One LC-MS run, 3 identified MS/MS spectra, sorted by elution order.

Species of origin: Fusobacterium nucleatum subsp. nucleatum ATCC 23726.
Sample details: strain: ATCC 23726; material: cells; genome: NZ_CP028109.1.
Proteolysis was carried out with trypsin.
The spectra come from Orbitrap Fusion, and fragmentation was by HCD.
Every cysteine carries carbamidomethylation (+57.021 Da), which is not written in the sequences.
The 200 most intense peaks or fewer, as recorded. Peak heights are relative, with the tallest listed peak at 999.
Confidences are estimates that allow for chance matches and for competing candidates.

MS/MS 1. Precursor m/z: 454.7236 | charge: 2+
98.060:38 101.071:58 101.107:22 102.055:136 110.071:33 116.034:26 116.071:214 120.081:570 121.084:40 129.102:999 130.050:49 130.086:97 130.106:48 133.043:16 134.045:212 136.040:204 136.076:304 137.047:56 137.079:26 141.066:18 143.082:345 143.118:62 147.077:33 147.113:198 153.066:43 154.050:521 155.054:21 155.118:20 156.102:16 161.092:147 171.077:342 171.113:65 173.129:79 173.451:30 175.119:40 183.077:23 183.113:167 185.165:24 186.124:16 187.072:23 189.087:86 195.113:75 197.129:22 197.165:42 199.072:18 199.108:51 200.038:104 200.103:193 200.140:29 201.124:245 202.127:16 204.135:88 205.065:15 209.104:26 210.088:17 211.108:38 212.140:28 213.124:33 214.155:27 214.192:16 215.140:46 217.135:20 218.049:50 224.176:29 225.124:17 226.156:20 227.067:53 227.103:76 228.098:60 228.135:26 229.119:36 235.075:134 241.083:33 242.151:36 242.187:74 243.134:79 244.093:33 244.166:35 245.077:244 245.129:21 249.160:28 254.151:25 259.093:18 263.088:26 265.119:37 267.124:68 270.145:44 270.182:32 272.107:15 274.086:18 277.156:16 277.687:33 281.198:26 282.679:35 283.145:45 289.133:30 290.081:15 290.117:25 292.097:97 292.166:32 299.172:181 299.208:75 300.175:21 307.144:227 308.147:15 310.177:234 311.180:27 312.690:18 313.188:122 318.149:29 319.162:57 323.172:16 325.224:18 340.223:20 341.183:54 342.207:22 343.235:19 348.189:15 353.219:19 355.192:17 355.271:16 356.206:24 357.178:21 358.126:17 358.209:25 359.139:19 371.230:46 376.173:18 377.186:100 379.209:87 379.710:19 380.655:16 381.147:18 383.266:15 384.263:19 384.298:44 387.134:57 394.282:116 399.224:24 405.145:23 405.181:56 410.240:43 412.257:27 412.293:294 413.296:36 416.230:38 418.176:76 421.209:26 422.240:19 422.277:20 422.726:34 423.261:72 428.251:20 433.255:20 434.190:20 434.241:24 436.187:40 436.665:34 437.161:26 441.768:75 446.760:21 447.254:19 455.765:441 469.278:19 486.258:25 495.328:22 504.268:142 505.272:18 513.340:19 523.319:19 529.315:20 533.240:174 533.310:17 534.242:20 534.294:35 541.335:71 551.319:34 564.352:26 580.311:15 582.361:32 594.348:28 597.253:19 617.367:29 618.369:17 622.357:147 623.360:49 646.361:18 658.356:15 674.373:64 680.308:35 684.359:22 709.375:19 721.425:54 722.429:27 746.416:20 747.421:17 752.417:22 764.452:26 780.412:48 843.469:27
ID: SM[Oxidation]GIKIED (prob. 90%)
Error: +0.6 ppm
Bonds covered: 6 of 7
Ion assignments: 101.107: imm K; 102.055: imm E; 116.034: y1-H2O; 134.045: y1; 171.077: b2-CH4SO; 228.098: b3-CH4SO; 235.075: b2; 245.077: y2-H2O; 263.088: y2; 274.086: b3-H2O; 292.097: b3; 341.183: b4-CH4SO; 376.173: y3; 377.186: a4; 405.181: b4; 422.726: precursor-CH4SO++; 469.278: b5-CH4SO; 486.258: y4-H2O; 504.268: y4; 505.272: y4 M+1; 582.361: b6-CH4SO; 618.369: a6; 646.361: b6; 674.373: y6
Probably mixed in: STVAQIYK/2 at m/z 455.26, with 147.113: y1; 189.087: b2; 310.177: y2; 423.261: y3; 551.319: y4; 622.357: y5; 721.425: y6

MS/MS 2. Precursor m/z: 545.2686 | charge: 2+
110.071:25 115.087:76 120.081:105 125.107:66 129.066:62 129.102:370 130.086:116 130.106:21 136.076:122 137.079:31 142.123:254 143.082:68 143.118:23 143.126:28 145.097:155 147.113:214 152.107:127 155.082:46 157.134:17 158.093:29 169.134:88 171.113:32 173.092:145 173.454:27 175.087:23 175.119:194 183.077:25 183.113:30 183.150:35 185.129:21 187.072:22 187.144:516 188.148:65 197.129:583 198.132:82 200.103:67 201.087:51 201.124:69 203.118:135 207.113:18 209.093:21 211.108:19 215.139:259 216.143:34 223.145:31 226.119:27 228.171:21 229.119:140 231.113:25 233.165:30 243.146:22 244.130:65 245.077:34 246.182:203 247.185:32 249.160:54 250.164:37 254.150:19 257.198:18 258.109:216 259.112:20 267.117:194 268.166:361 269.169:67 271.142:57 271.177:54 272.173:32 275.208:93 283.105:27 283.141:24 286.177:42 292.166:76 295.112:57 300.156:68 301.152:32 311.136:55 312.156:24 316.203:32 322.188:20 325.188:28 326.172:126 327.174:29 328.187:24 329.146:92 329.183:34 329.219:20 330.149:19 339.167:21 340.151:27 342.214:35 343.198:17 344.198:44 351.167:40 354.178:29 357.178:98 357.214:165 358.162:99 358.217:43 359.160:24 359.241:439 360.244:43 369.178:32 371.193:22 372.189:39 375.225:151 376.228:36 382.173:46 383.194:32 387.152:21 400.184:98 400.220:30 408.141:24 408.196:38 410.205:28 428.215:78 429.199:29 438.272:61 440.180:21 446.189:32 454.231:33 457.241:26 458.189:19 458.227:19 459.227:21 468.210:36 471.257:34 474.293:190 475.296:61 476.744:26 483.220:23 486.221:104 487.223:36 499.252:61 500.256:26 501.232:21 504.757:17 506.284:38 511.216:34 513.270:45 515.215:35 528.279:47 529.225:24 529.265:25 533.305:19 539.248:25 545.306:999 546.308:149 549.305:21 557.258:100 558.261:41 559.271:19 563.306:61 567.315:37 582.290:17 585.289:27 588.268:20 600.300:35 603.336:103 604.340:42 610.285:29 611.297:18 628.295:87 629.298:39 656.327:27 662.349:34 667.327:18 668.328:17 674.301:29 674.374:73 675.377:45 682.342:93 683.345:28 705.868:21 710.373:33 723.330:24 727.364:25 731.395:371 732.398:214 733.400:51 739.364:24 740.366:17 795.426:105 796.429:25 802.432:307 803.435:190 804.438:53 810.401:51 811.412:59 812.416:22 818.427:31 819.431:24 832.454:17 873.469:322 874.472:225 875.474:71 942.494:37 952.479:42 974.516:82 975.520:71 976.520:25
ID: M[Oxidation]FLDEYKK (prob. 90%)
Error: +1.3 ppm
Bonds covered: 7 of 7
Ion assignments: 120.081: imm F; 129.102: y1-H2O; 130.086: y1-NH3; 130.106: y1-H2O M+1; 136.076: imm Y; 137.079: imm Y M+1; 147.113: y1; 231.113: b2-CH4SO; 257.198: y2-H2O; 267.117: a2; 275.208: y2; 295.112: b2; 344.198: b3-CH4SO; 408.196: b3; 438.272: y3; 459.227: b4-CH4SO; 513.270: precursor-CH4SO++; 549.305: y4-H2O; 567.315: y4; 588.268: b5-CH4SO; 682.342: y5; 683.345: y5 M+1; 795.426: y6; 796.429: y6 M+1; 942.494: y7
Probably mixed in: EEGIESISAR/2 at m/z 545.77, with 175.119: y1; 429.199: b4; 533.305: y5; 662.349: y6; 832.454: y8

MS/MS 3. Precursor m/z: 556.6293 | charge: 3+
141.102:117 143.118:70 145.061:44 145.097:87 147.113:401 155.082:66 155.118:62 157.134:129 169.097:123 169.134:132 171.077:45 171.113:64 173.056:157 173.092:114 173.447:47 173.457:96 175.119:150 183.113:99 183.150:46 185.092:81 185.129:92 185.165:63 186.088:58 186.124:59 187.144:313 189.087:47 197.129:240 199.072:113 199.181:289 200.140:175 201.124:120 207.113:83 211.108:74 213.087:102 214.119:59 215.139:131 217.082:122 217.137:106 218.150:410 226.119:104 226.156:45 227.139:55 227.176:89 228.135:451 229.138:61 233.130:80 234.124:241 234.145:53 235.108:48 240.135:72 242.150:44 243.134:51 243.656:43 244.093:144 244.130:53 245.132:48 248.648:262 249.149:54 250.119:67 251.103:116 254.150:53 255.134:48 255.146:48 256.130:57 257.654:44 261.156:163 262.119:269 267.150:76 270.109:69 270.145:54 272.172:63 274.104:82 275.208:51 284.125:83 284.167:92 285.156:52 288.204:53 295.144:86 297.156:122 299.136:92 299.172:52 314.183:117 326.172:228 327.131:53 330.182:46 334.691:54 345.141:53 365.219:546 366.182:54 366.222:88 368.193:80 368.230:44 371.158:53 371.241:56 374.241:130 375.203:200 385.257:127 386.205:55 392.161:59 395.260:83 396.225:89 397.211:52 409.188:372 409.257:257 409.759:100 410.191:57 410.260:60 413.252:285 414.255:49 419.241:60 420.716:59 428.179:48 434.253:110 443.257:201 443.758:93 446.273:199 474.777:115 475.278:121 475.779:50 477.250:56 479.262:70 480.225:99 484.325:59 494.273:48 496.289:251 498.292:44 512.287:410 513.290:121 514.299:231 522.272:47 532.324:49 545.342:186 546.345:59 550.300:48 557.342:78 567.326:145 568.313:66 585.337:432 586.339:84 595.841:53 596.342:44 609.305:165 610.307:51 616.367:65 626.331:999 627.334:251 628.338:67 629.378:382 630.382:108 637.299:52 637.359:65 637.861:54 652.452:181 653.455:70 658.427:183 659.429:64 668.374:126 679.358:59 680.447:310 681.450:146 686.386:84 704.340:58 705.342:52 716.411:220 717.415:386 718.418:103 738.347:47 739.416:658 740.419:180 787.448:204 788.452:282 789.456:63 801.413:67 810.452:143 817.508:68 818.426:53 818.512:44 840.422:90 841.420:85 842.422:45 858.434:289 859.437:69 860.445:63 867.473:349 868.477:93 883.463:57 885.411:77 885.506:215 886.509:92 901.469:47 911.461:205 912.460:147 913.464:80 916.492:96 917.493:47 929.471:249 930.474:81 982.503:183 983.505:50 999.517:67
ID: KANVTATDGAINFFAK (prob. 99%)
Error: -1.1 ppm
Bonds covered: 14 of 15
Ion assignments: 145.061: int. DG-CO; 145.097: int. TA-CO; 147.113: y1; 155.082: int. TA-H2O; 157.134: int. AI-CO; 173.056: int. DG; 173.092: int. TA; 183.113: y3++; 185.129: int. AI; 186.088: int. AN; 186.124: int. NV-CO; 189.087: int. TD-CO; 199.072: int. TD-H2O; 200.140: b2; 201.124: y2-NH3; 214.119: int. NV; 217.082: int. TD; 218.150: y2; 228.135: int. IN; 229.138: int. IN M+1; 234.124: int. NF-CO; 242.150: int. GAI; 244.093: int. DGA; 248.648: b5-H2O++; 249.149: b5-H2O++ M+1; 257.654: b5++; 262.119: int. NF; 267.150: int. FF-CO; 274.104: int. TDG; 284.167: b6-H2O++; 285.156: int. ANV; 295.144: int. FF; 297.156: b3-NH3; 299.172: int. AIN; 314.183: b3; 334.691: b7-H2O++; 345.141: int. ATDG; 365.219: y3; 366.182: int. FFA; 366.222: y3 M+1; 375.203: int. INF; 385.257: a4; 386.205: int. ANVT; 396.225: b4-NH3; 409.188: int. NFF; 410.191: int. NFF M+1; 413.252: b4; 414.255: b4 M+1; 420.716: b9-H2O++; 480.225: int. NFFA; 494.273: y4-H2O; 496.289: b5-H2O; 512.287: y4; 513.290: y4 M+1; 514.299: b5; 522.272: int. INFF; 557.342: a6; 567.326: b6-H2O; 568.313: b6-NH3; 585.337: b6; 586.339: b6 M+1; 609.305: y5-NH3; 610.307: y5-NH3 M+1; 626.331: y5; 627.334: y5 M+1; 628.338: y5 M+2; 668.374: b7-H2O; 686.386: b7; 739.416: y6; 740.419: y6 M+1; 801.413: b8; 810.452: y7; 840.422: b9-H2O; 841.420: b9-H2O M+1; 842.422: b9-H2O M+2; 858.434: b9; 859.437: b9 M+1; 860.445: b9 M+2; 867.473: y8; 868.477: y8 M+1; 901.469: a10; 911.461: b10-H2O; 912.460: b10-H2O M+1; 913.464: b10-H2O M+2; 929.471: b10; 930.474: b10 M+1; 982.503: y9; 983.505: y9 M+1
Probably mixed in: LIPATLELGGK/2 at m/z 556.34, with 227.176: b2; 261.156: y3; 374.241: y4; 616.367: y6; 717.415: y7; 788.452: y8; 885.506: y9